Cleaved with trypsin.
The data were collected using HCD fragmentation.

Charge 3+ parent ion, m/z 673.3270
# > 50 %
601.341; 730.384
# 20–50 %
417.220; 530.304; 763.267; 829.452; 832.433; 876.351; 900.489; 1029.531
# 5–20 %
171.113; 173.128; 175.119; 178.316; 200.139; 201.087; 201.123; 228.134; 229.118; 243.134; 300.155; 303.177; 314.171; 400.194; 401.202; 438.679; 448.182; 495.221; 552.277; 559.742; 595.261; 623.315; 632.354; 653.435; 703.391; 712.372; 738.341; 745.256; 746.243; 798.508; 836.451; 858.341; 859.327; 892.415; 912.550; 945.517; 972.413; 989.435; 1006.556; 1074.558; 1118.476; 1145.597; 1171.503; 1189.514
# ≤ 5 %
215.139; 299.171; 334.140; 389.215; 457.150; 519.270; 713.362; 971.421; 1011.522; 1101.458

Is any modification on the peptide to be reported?
Yes, this peptide carries carbamidomethylation on C4.

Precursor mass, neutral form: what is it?
It comes to 2016.959 Da, via (m/z − 1.00728) × 3.

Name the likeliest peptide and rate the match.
{"QANC(cam)SSDLLEAVEAINQR": 0.99}

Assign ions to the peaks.
171.113: int(AV), 175.119: y1, 200.139: int(IN-CO), 201.087: int(EA), 201.123: int(DL-CO), 215.139: int(LE-CO), 228.134: int(IN), 229.118: int(DL), 243.134: int(LE), 299.171: int(AIN), 300.155: int(EAV), 303.177: y2, 314.171: int(LEA), 400.194: y3-NH3, 417.220: y3, 457.150: b4-NH3, 530.304: y4, 601.341: y5, 712.372: y6-H2O, 713.362: y6-NH3, 730.384: y6, 745.256: b7-H2O, 746.243: b7-NH3, 763.267: b7, 829.452: y7, 858.341: b8-H2O, 859.327: b8-NH3, 876.351: b8, 900.489: y8, 971.421: b9-H2O, 972.413: b9-NH3, 989.435: b9, 1011.522: y9-H2O, 1029.531: y9, 1101.458: b10-NH3, 1118.476: b10, 1171.503: b11-H2O, 1189.514: b11

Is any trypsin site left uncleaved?
None present.

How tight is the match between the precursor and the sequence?
The theoretical m/z is 673.3251, which gives an error of +2.8 ppm.

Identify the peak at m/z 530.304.
That's y4 at m/z 530.304, in other words the last 4 residues (INQR), charge 1+.